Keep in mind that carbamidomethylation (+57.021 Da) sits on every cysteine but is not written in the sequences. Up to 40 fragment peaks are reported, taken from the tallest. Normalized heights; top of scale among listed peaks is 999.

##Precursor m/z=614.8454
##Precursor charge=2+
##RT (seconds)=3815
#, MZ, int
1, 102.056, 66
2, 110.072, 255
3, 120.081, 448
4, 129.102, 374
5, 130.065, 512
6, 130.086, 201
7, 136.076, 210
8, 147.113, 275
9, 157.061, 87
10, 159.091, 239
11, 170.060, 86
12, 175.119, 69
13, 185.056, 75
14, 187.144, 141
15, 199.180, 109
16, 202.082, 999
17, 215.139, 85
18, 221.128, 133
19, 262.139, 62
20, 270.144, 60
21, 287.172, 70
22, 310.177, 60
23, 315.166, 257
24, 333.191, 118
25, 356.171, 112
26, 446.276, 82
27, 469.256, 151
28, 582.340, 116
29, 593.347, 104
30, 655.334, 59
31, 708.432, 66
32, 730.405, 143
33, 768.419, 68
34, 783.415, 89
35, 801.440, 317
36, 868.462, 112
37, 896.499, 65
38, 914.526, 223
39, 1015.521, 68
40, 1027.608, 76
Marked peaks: 202.082 b_2 | 120.081 immonium F | 129.102 y_1-H2O | 801.440 y_6 | 147.113 y_1 | 315.166 b_3 | 110.072 immonium H | 159.091 immonium W | 914.526 y_7 | 130.086 y_1-NH3 | 469.256 IAHF internal | 730.405 y_5 | 333.191 y_2 | 356.171 AHF internal | 593.347 y_4 | 783.415 b_7 | 446.276 y_3 | 1027.608 y_8 | 185.056 b_2-NH3 | 287.172 a_3 | 896.499 b_8
Top candidate: SNIIAHFLWK [very strong]
Modifications: none; Chemical formula: C60H89N15O13; Calculated mass: 1227.6764 Da; Explained intensity: 68%; Cleavages seen: 8 of 9; Source protein: Hydrocephalus-inducing protein homolog (HYDIN, Q4G0P3); Residues: 325-334; Species: Homo sapiens

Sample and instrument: The sample material stems from Homo sapiens. Recorded for this sample: material: ejaculated spermatozoa. The proteins had been digested by trypsin. Dissociation method: HCD.